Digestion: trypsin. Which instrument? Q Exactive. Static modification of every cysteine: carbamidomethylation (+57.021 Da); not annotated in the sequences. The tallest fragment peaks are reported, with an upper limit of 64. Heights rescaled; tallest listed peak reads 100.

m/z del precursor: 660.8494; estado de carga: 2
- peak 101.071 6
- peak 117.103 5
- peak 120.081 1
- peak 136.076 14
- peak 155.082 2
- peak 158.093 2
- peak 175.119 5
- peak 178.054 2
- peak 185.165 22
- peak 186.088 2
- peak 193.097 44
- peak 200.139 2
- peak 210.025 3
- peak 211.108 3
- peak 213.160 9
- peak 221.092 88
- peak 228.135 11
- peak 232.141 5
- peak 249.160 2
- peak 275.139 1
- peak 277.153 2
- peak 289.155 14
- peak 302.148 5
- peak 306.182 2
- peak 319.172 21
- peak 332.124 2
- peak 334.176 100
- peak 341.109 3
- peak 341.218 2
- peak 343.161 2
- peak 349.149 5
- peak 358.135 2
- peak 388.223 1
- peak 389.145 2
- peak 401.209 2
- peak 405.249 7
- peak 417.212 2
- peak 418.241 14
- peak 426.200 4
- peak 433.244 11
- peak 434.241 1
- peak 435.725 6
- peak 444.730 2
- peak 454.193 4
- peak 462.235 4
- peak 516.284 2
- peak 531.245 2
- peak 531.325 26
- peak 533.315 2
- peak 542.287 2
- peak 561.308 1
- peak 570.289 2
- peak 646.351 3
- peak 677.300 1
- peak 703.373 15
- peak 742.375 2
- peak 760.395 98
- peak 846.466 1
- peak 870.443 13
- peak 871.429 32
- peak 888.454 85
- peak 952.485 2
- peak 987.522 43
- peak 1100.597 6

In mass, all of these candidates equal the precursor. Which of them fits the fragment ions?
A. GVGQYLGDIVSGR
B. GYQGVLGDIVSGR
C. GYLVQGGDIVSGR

C fits best. Matching b and y ions: 7 for A, 10 for B and 16 for C.

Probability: 99%
What each peak is:
ion	m/z
b3	334.176
y8	760.395
b2	221.092
y9	888.454
a2	193.097
y10	987.522
y9-NH3	871.429
y5	531.325
int. LV-CO	185.165
y3	319.172
y7	703.373
y4	418.241
imm(Y)	136.076
y9-H2O	870.443
b4	433.244
int. VQ	228.135
int. LV	213.160
a4	405.249
imm(Q)	101.071
y9-H2O++	435.725
y11	1100.597
y1	175.119
y2	232.141
y3-NH3	302.148
y6	646.351
y9++	444.730
int. GGDI	343.161
int. QG	186.088
int. QGGD	358.135
int. YL	277.153
int. LVQ	341.218
y1-NH3	158.093
int. YL-CO	249.160
int. VQ-CO	200.139
a3	306.182
b5	561.308